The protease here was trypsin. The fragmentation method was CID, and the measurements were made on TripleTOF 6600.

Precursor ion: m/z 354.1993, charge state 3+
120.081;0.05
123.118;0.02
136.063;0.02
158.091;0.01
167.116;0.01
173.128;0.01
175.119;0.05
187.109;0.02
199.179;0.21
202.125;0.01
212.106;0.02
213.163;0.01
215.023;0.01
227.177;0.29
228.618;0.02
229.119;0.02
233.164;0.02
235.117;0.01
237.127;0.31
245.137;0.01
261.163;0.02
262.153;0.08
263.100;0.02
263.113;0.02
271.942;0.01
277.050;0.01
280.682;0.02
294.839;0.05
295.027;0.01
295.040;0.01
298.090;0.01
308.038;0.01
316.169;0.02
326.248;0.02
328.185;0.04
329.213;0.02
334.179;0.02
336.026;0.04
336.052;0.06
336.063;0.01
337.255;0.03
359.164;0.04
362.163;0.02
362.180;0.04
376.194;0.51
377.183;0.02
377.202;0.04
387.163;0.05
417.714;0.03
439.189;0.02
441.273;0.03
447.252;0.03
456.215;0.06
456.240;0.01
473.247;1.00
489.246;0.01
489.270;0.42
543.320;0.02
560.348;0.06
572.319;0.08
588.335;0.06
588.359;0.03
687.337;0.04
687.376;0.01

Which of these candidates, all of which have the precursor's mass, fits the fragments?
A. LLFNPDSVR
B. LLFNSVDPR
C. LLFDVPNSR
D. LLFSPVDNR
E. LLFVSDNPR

Result: C, LLFDVPNSR.

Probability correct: 99%
Assigned peaks:
120.081: Imm-F
158.091: y1-NH3+
175.119: y1+
199.179: a2+
227.177: b2+
228.618: y4-NH3++
237.127: y4++
262.153: y2+
359.164: y3-NH3+
376.194: y3+
417.714: y7++
456.215: y4-NH3+
473.247: y4+
489.270: b4+
560.348: a5+
572.319: y5+
588.335: b5+
687.337: y6+